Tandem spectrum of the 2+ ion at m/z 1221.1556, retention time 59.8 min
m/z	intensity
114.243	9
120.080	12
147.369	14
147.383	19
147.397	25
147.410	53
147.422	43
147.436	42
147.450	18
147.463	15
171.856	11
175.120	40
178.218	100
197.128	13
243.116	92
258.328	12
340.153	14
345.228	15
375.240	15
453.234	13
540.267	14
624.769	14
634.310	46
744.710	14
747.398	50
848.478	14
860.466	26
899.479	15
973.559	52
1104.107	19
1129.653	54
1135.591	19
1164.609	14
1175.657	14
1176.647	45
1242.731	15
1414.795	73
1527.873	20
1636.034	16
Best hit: ELDLSLNELGDLGVLLLC[Carbamidomethyl]EGLR (0.90)
Precursor error: +3.4 ppm; Cleavages seen: 10 of 21; Measured neutral mass: 2440.297 Da; Residues the ladder does not order: E1-E8, G10-D11, G13-V14, C18-E19, G20-L21
Fragment assignments: 175.120 y(1)+, 340.153 b(3)-H2O+, 345.228 y(3)+, 453.234 b(4)-H2O+, 540.267 b(5)-H2O+, 634.310 y(5)+, 747.398 y(6)+, 860.466 y(7)+, 973.559 y(8)+, 1129.653 y(10)+, 1242.731 y(11)+, 1414.795 y(13)+, 1527.873 y(14)+

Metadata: Conditions of this sample: run type: standard; material: synthetic tryptic peptide pool. Tandem mass spectra were obtained on Orbitrap Fusion ETD by means of HCD fragmentation. These are synthetic peptides, not a digest.